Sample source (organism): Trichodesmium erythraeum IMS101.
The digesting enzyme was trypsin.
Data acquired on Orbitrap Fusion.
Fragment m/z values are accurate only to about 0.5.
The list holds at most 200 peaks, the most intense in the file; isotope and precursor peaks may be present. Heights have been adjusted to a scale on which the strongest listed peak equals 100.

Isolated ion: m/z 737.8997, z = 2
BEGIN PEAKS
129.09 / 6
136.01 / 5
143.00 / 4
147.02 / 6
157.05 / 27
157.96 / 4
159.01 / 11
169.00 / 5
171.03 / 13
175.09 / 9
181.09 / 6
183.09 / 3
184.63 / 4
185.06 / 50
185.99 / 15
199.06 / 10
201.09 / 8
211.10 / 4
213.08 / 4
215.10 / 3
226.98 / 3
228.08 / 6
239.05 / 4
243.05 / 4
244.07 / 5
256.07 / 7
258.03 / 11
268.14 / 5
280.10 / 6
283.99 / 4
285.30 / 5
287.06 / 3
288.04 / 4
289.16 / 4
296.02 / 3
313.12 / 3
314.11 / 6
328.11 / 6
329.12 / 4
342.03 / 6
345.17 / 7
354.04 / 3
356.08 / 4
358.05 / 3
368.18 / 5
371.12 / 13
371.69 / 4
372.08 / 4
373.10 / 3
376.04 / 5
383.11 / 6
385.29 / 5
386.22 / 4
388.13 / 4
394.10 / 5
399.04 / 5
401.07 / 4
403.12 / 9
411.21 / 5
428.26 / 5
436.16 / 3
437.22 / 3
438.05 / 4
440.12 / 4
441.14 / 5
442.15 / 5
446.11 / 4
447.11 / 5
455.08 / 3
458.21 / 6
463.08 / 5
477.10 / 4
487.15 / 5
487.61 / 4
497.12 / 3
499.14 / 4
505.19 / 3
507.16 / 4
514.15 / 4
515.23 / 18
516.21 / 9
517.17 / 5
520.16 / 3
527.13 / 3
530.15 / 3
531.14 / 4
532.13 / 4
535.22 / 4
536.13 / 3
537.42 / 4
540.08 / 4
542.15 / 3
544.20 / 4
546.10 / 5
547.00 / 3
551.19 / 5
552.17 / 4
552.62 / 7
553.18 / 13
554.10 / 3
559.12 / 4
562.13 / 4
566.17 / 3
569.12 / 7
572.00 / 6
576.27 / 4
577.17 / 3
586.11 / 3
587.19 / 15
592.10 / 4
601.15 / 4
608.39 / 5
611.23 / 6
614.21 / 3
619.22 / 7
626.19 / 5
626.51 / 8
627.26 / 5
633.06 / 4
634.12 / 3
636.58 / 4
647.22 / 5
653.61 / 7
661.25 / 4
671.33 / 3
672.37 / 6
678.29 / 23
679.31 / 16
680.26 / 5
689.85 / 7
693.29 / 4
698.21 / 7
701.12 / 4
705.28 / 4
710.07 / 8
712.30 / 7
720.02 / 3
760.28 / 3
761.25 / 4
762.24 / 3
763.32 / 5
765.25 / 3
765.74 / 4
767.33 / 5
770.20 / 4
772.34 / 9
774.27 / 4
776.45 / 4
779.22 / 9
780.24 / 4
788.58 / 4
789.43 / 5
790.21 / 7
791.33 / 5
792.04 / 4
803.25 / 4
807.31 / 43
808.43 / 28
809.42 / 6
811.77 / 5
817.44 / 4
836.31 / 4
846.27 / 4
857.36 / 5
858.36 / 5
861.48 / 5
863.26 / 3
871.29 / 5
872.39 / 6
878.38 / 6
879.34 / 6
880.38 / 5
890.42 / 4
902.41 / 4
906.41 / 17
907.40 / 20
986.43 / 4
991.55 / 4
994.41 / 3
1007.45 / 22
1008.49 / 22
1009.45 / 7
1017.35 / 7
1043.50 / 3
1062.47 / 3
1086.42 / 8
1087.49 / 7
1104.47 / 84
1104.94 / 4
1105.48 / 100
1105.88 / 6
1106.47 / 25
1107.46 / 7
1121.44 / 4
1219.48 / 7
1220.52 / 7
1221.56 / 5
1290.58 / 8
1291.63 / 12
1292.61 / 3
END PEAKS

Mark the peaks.
175.09  y1 +R
288.04  y2 +I
345.17  y3 +G
458.21  y4 +L
515.23  y5 +G
678.29  y6 +Y
807.31  y7 +E
906.41  y8 +V
1007.45  y9 +T
1104.47  y10 +P
553.18  y10^2
1290.58  y12 +AD
185.06  b2 +LA
256.07  b3 +A
371.12  b4 +D
569.12  b6 +PT
1017.35  b10
551.19  b6-H2O
779.22  b8-H2O
228.08  a3
157.05  a2 or y1-H2O
136.01  imm Y
780.24  b8-H2O isotope
808.43  y7 isotope

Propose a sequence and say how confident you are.
LAADPTVEYGLGIR
Certainty: secure

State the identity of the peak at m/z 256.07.
m/z 256.07 is labelled b3, which refers to the first 3 residues (LAA), charge 1+.

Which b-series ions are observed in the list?
b2, b3, b4, b6 and b10.